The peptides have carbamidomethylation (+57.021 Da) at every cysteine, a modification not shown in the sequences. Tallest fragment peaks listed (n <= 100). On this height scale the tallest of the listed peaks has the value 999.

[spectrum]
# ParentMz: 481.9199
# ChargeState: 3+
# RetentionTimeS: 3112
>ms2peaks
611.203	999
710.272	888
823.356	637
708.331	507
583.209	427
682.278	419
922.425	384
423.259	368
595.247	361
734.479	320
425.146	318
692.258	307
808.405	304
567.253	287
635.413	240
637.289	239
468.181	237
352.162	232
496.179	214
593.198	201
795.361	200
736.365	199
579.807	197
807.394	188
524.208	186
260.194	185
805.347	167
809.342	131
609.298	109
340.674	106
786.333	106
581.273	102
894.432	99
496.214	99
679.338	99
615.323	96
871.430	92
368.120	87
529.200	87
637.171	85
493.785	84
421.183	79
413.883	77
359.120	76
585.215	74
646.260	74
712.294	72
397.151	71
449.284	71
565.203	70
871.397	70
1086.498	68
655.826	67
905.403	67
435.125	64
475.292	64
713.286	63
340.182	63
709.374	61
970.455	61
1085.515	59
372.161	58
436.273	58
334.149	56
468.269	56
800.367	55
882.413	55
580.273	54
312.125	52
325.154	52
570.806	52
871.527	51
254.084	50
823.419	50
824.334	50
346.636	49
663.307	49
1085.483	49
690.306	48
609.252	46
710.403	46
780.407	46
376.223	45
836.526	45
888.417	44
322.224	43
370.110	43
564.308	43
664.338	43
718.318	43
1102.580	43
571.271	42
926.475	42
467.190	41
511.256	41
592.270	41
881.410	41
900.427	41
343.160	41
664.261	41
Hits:
#1 VDAGDDHVLVYLK: confident, 99%
PTMs: none; Chemical formula: C65H102N16O21; Precursor mass error: -1.8 ppm; Share of listed intensity explained: 34%; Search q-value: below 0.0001; Observed mass: 1442.738 Da; Residues whose order the peaks leave open: V1-D2, L12-K13
Interpreted peaks:
- y2, 260.19
- b4-H2O, 325.15
- b4, 343.16
- b7-H2O(2+), 346.64
- internal DHV, 352.16
- internal DAGD, 359.12
- internal DDH, 368.12
- internal LVY, 376.22
- y3, 423.26
- y7(2+), 436.27
- internal HVLV, 449.28
- internal DDHV, 467.19
- internal VLVY, 475.29
- y8(2+), 493.79
- b10(2+), 511.26
- y10-H2O(2+), 570.81
- y10(2+), 579.81
- y11(2+), 615.32
- y5, 635.41
- y12-NH3(2+), 664.34
- a7, 682.28
- b7-H2O, 692.26
- b7, 710.27
- y6, 734.48
- b8, 809.34
- y7, 871.53
- a9, 894.43
- b9, 922.43

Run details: Digest: trypsin. Which instrument? timsTOF Pro.